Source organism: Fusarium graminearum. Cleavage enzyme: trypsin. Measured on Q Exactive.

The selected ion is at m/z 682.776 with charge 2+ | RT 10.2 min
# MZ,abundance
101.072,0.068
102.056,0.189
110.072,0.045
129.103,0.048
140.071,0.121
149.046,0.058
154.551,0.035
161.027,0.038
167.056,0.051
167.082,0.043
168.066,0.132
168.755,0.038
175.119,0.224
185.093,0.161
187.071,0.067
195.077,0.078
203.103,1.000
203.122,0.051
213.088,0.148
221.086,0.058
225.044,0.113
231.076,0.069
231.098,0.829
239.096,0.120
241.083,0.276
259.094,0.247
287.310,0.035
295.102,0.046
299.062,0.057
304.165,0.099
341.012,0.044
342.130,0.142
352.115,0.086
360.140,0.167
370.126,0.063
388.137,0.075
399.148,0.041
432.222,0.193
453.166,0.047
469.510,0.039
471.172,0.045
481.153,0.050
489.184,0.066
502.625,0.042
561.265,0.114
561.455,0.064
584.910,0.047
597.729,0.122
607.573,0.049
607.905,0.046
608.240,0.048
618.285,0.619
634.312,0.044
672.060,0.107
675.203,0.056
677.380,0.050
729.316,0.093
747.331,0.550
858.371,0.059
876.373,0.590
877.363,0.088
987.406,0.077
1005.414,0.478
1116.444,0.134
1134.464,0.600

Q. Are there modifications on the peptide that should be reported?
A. None to report.

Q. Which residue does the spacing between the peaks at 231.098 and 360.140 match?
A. Gap 129.042: glutamate (E), residue mass 129.043.

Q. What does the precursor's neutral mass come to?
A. The value is 1363.537 Da, the product of (m/z − 1.00728) and 2.

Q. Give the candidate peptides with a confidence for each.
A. TEEEEEGEQER
Posterior probability: 99%
Other candidates: none in contention

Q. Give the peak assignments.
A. {"203.103": "a2", "231.098": "b2", "618.285": "y5", "1134.464": "y9", "876.373": "y7", "747.331": "y6", "1005.414": "y8", "241.083": "int EE-H2O", "259.094": "int EE", "175.119": "y1", "432.222": "y3", "102.056": "imm. E", "360.140": "b3", "213.088": "b2-H2O", "342.130": "b3-H2O", "1116.444": "y9-H2O", "561.265": "y4", "304.165": "y2", "729.316": "y6-H2O", "987.406": "y8-H2O", "388.137": "int EEE", "101.072": "imm. Q", "187.071": "int EG", "489.184": "b4", "370.126": "int EEE-H2O", "858.371": "y7-H2O", "471.172": "b4-H2O"}

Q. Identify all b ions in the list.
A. b2, b3 and b4.

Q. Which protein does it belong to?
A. non-specific serine/threonine protein kinase (FUG_LOCUS477287, A0A4V6J889, Gibberella zeae), residues 189 to 199.

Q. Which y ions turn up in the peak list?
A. y1, y2, y3, y4, y5, y6, y7, y8 and y9.